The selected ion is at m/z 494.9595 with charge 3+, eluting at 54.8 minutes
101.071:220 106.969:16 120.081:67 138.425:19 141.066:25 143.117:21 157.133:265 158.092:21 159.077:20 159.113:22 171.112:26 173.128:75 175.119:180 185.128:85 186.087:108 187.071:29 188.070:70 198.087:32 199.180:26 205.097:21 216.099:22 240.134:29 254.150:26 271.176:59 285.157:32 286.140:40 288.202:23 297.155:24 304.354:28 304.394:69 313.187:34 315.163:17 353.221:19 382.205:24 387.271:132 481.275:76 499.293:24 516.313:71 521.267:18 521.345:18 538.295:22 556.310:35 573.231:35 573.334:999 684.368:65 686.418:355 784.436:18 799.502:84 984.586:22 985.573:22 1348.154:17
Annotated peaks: 175.119 -> y1+ | 288.202 -> y2+ | 387.271 -> y3+ | 516.313 -> y4+ | 573.334 -> y5+ | 686.418 -> y6+ | 799.502 -> y7+ | 984.586 -> y9+ | 185.128 -> b2+ | 313.187 -> b3+ | 499.293 -> b5+ | 556.310 -> b6+ | 684.368 -> b7+ | 158.092 -> y1-NH3+ | 271.176 -> y2-NH3+ | 382.205 -> b4-H2O+ | 481.275 -> b5-H2O+ | 538.295 -> b6-H2O+ | 157.133 -> a2+ | 143.117 -> int. IG-CO | 159.077 -> int. GE-CO | 171.112 -> int. IG | 186.087 -> int. GQ | 187.071 -> int. GE | 198.087 -> int. QS-H2O | 216.099 -> int. QS | 285.157 -> int. VGQ | 286.140 -> int. GEV | 297.155 -> int. QSV-H2O | 315.163 -> int. QSV | 101.071 -> imm(Q)
Sequence: ALQSVGQIIGEVLR (prob. 99%)
Calculated monoisotopic mass: 1481.8566 Da
Bond coverage: 11 of 13
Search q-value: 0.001
Residues the ladder does not order: A1-L2, S4-V5

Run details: In terms of species, the sample is from Prorocentrum donghaiense. Conditions of this sample: material: cells (field phytoplankton); setting: coastal sea, dinoflagellate bloom area; extract: tryptic peptides, high-pH reversed-phase fraction. The digesting enzyme was trypsin. Instrument and fragmentation method: Q Exactive HF, HCD.